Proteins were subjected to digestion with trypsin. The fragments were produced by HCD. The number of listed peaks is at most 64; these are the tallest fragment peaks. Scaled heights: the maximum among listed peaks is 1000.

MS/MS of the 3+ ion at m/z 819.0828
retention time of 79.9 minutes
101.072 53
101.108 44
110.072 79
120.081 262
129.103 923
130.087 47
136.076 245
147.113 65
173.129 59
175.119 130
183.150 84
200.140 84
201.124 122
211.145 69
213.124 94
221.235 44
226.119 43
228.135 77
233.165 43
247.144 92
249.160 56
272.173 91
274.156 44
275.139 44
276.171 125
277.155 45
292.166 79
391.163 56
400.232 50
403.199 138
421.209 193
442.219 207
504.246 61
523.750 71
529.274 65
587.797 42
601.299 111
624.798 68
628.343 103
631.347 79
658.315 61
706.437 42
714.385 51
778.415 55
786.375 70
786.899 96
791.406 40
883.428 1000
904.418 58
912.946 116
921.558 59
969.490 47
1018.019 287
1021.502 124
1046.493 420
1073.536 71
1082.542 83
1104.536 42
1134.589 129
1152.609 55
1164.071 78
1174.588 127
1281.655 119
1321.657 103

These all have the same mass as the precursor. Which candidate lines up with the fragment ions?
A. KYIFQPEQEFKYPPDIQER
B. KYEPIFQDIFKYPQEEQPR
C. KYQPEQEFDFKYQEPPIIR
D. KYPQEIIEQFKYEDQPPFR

Answer: B
Looking at matched b and y ions, we get 4 for A, 25 for B, 4 for C and 4 for D.

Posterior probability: 0.99
Ions assigned: 101.072 = immonium Q, 101.108 = a1, 120.081 = immonium F, 136.076 = immonium Y, 175.119 = y1, 183.150 = internal-PI-CO, 211.145 = internal-PI, 226.119 = internal-PQ, 272.173 = y2, 274.156 = b2-H2O, 275.139 = b2-NH3, 276.171 = internal-FK, 292.166 = b2, 391.163 = internal-FQD, 400.232 = y3, 403.199 = b3-H2O, 421.209 = b3, 442.219 = y7^2, 504.246 = internal-IFQD, 523.750 = y8^2, 529.274 = y4, 587.797 = y9^2, 601.299 = internal-PIFQD, 631.347 = b5, 658.315 = y5, 714.385 = internal-PIFQDI, 778.415 = b6, 786.375 = y6, 883.428 = y7, 912.946 = y14^2, 969.490 = y15^2, 1018.019 = y16^2, 1021.502 = b8, 1046.493 = y8, 1073.536 = y17-H2O^2, 1082.542 = y17^2, 1134.589 = b9, 1164.071 = y18^2, 1174.588 = y9, 1281.655 = b10, 1321.657 = y10